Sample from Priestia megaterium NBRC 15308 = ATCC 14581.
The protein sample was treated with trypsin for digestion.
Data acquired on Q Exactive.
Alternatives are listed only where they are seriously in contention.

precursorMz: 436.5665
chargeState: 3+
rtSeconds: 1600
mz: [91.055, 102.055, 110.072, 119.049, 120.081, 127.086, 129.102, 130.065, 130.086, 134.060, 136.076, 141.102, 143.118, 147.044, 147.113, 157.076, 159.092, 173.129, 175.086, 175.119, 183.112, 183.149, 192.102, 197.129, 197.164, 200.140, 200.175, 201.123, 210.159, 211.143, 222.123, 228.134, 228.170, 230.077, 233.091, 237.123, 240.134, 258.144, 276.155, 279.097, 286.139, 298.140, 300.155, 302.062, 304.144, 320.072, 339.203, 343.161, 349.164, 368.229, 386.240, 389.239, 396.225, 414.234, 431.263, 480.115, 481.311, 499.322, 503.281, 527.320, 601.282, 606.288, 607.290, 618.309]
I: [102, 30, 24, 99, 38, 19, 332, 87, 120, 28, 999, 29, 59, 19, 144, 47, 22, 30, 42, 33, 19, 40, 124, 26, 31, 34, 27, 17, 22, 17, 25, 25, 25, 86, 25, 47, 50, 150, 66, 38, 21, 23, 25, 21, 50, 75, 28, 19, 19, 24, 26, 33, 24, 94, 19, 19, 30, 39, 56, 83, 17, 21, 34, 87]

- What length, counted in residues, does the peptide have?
  Peptide length = 11 residues.

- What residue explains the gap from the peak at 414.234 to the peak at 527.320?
  For a gap of 113.086, the match is leucine or isoleucine (L/I), with residue mass 113.084.

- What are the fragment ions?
  147.113: y1 +K
276.155: y2 +E
389.239: y3 +I
503.281: y4 +N
618.309: y5 +D
228.170: b2 +KV
414.234: b4 +EG
527.320: b5 +I
129.102: y1-H2O
130.086: y1-NH3
258.144: y2-H2O
601.282: y5-NH3
210.159: b2-H2O
211.143: b2-NH3
339.203: b3-H2O
396.225: b4-H2O
200.175: a2
386.240: a4
499.322: a5
200.140: internal-NI-CO
228.134: internal-NI
230.077: internal-DN
279.097: internal-YD
286.139: internal-VEG
300.155: internal-EGI
343.161: internal-DNI
102.055: E immonium
136.076: Y immonium

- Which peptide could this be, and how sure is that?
    KVEGIYDNIEK | high, 99%